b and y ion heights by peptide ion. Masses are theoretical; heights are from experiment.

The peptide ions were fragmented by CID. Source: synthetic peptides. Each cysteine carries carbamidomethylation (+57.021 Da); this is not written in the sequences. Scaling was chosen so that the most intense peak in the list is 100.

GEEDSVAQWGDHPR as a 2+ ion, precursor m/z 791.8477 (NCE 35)
(272.172, 23)[y2] (316.114, 3)[b3] (409.231, 41)[y3] (431.141, 6)[b4] (483.731, 4)[y8^2+]
(518.173, 5)[b5] (524.258, 7)[y4] (533.265, 2)[y9^2+] (576.781, 31)[y10^2+] (581.279, 52)[y5]
(617.241, 9)[b6] (634.294, 10)[y11^2+] (688.278, 6)[b7] (698.816, 27)[y12^2+] (763.337, 2)[y13^2+]
(767.358, 73)[y6] (816.337, 6)[b8] (895.417, 44)[y7] (966.454, 100)[y8] (1002.416, 10)[b9]
(1059.438, 2)[b10] (1065.522, 15)[y9] (1152.554, 8)[y10] (1174.465, 7)[b11] (1267.581, 4)[y11]
(1311.524, 33)[b12] (1396.624, 1)[y12] (1408.576, 2)[b13]

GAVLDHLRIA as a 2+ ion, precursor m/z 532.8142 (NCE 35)
(203.139, 2)[y2] (228.134, 21)[b3] (297.156, 2)[b6^2+] (305.195, 12)[y5^2+] (341.218, 9)[b4]
(353.698, 2)[b7^2+] (359.240, 26)[y3] (362.709, 8)[y6^2+] (419.251, 48)[y7^2+] (431.748, 100)[b8^2+]
(456.245, 13)[b5] (468.785, 43)[y8^2+] (472.324, 27)[y4] (488.290, 44)[b9^2+] (504.303, 20)[y9^2+]
(593.304, 19)[b6] (609.383, 49)[y5] (706.388, 22)[b7] (724.410, 63)[y6] (837.494, 34)[y7]
(862.489, 9)[b8] (936.562, 3)[y8]

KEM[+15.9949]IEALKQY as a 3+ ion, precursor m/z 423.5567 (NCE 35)
(129.576, 8)[b2^2+] (182.081, 27)[y1] (259.636, 2)[b4^2+] (276.163, 19)[y4^2+] (310.140, 27)[y2]
(311.682, 40)[y5^2+] (324.157, 100)[b5^2+] (359.676, 42)[b6^2+] (376.203, 10)[y6^2+] (405.180, 18)[b3]
(416.218, 11)[b7^2+] (438.235, 37)[y3] (480.265, 42)[b8^2+] (506.263, 2)[y8^2+] (518.264, 65)[b4]
(544.294, 79)[b9^2+] (551.319, 40)[y4] (622.356, 89)[y5] (647.307, 27)[b5] (718.344, 23)[b6]
(751.398, 3)[y6] (831.428, 3)[b7] (959.523, 10)[b8]

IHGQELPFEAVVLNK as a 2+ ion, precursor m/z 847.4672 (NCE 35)
(251.150, 8)[b2] (261.156, 2)[y2] (308.172, 4)[b3] (374.240, 12)[y3] (388.208, 1)[b7^2+]
(436.230, 6)[b4] (461.743, 5)[b8^2+] (473.308, 10)[y4] (508.792, 2)[y9^2+] (526.264, 2)[b9^2+]
(561.783, 11)[b10^2+] (565.273, 20)[b5] (572.377, 6)[y5] (611.317, 5)[b11^2+] (629.856, 10)[y11^2+]
(643.414, 12)[y6] (660.851, 14)[b12^2+] (678.357, 62)[b6] (693.885, 2)[y12^2+] (717.393, 6)[b13^2+]
(722.396, 58)[y13^2+] (772.456, 6)[y7] (774.414, 5)[b14^2+] (775.410, 6)[b7] (790.925, 38)[y14^2+]
(919.525, 4)[y8] (922.478, 6)[b8] (1016.578, 90)[y9] (1051.521, 9)[b9] (1122.558, 12)[b10]
(1129.662, 25)[y10] (1221.626, 22)[b11] (1258.704, 18)[y11] (1320.695, 25)[b12] (1386.763, 9)[y12]
(1433.779, 24)[b13] (1443.784, 100)[y13] (1547.822, 5)[b14]